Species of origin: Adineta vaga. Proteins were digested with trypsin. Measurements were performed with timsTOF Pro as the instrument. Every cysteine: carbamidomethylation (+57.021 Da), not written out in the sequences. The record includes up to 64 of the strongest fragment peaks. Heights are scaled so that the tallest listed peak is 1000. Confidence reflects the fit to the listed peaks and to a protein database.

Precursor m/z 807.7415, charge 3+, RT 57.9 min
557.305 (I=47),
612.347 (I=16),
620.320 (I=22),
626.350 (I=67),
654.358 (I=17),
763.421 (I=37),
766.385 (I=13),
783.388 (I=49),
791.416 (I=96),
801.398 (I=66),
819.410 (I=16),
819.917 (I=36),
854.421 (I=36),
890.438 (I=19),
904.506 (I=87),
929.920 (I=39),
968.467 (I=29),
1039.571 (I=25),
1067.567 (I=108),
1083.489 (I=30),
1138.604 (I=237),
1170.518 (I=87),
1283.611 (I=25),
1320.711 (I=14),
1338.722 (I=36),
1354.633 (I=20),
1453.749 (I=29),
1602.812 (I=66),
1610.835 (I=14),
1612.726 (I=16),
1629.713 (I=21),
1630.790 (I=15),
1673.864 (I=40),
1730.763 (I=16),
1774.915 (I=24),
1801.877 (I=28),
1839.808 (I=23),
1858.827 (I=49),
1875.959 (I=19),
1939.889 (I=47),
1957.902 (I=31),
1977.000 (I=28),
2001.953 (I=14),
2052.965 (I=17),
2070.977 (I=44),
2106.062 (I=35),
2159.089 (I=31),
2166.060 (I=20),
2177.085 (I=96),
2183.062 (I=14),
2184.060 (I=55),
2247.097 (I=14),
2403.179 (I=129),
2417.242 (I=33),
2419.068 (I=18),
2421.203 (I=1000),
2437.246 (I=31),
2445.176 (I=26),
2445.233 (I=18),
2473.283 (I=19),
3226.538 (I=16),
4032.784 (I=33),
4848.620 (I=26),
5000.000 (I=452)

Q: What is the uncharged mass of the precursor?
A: The calculation (m/z − 1.00728) × 3 returns 2420.203 Da.

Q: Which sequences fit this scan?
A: {"RTEVAPHLYAISDNAYSNMLR": "confident, 99%"}

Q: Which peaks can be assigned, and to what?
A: 620.320 y_5, 783.388 y_6, 854.421 y_7, 968.467 y_8, 1083.489 y_9, 1170.518 y_10, 1283.611 y_11, 1354.633 y_12, 1630.790 y_14, 557.305 b_5, 654.358 b_6, 791.416 b_7, 904.506 b_8, 1067.567 b_9, 1138.604 b_10, 626.350 b_11++, 1338.722 b_12, 1453.749 b_13, 819.917 b_15++, 1801.877 b_16, 2247.097 b_20, 1320.711 b_12-H2O, 763.421 a_7, 1039.571 a_9, 2421.203 p

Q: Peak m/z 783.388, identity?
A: m/z 783.388 is y_6: the last 6 residues (YSNMLR), charge 1+.

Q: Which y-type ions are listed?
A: y5, y6, y7, y8, y9, y10, y11, y12 and y14.